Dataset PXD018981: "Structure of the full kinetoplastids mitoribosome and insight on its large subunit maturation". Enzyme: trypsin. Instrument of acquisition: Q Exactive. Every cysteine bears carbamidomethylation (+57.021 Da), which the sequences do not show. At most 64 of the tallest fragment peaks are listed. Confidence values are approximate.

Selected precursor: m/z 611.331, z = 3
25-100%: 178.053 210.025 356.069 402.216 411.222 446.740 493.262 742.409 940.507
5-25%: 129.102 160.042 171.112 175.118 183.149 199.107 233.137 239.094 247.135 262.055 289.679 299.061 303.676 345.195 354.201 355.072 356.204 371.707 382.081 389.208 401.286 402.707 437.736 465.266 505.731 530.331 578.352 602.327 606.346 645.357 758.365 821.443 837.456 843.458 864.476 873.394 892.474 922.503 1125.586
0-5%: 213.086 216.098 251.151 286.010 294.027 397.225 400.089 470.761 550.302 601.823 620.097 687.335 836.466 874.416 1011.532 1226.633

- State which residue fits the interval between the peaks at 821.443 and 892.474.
  Observed difference: 71.031. Matching residue: alanine (A). Residue mass: 71.037.

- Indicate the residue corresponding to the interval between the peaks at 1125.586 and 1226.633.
  The residue mass of threonine (T) is 101.048, which matches the gap of 101.047.

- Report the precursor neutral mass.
  In daltons, 1830.971, from (m/z − 1.00728) × 3.

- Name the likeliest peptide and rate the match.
  1. RAQHLTNAPTPDELLR - 99%

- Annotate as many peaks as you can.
  175.118 y1; 401.286 y3; 530.331 y4; 645.357 y5; 742.409 y6; 371.707 y6++; 843.458 y7; 940.507 y8; 470.761 y8++; 1125.586 y10; 1226.633 y11; 356.204 b3; 493.262 b4; 247.135 b4++; 606.346 b5; 303.676 b5++; 354.201 b6++; 821.443 b7; 411.222 b7++; 892.474 b8; 446.740 b8++; 922.503 y8-H2O; 345.195 b6-H2O++; 402.216 b7-H2O++; 402.707 b7-NH3++; 437.736 b8-H2O++; 465.266 a4; 578.352 a5; 864.476 a8; 171.112 internal PT-CO; 199.107 internal PT; 213.086 internal PD; 216.098 internal TN; 251.151 internal HL

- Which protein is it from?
  Uncharacterized protein (C3747_28g79, A0A2V2X490, Trypanosoma cruzi), residues 338 to 353; it is shared, with other genes numbering 2.